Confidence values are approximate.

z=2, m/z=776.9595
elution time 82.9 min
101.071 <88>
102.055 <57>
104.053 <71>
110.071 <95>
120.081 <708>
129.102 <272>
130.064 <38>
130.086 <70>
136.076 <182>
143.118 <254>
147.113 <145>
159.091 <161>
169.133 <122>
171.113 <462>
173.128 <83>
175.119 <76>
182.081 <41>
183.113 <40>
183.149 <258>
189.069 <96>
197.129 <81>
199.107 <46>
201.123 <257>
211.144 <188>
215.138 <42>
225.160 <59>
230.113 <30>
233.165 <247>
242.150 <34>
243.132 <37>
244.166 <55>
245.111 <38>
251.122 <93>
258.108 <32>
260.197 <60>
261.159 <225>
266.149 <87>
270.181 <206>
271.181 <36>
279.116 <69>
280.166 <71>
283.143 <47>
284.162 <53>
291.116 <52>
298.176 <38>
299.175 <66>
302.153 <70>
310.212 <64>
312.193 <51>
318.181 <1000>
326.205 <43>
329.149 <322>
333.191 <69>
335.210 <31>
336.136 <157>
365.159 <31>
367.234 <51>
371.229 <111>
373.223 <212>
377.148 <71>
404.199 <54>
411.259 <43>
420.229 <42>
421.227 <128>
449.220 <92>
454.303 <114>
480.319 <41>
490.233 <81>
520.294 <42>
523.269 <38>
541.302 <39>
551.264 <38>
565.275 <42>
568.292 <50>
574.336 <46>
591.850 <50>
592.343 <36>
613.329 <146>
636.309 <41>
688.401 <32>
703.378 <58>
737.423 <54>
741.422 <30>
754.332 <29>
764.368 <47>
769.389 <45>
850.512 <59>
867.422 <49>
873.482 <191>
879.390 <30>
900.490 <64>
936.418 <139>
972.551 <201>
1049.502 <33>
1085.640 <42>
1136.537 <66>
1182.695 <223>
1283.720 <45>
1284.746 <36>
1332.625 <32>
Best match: AVVTPIVGIEQLWK
P(correct): 99%
Matched intensity: 29%
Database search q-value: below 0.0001
Organism: Drosophila melanogaster
Observed mass: 1551.904 Da
Residues whose order the peaks leave open: A1-V2, G8-I9, Q11-L12
Fragment annotation:
m/z 147.11: y(1)
m/z 333.19: y(2)
m/z 574.34: y(4)
m/z 703.38: y(5)
m/z 873.48: y(7)
m/z 972.55: y(8)
m/z 1085.64: y(9)
m/z 1182.70: y(10)
m/z 591.85: y(10)^2+
m/z 171.11: b(2)
m/z 270.18: b(3)
m/z 371.23: b(4)
m/z 129.10: y(1)-18
m/z 130.09: y(1)-17
m/z 143.12: a(2)
m/z 280.17: int. VTP-18
m/z 298.18: int. VTP
m/z 310.21: int. PIV
m/z 312.19: int. TPI
m/z 367.23: int. PIVG
m/z 411.26: int. VTPI
m/z 480.32: int. PIVGI
m/z 101.07: imm. Q
m/z 102.06: imm. E
m/z 159.09: imm. W

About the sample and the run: This one is from Drosophila melanogaster. The protease here was trypsin. Spectra were recorded on Q Exactive using HCD fragmentation.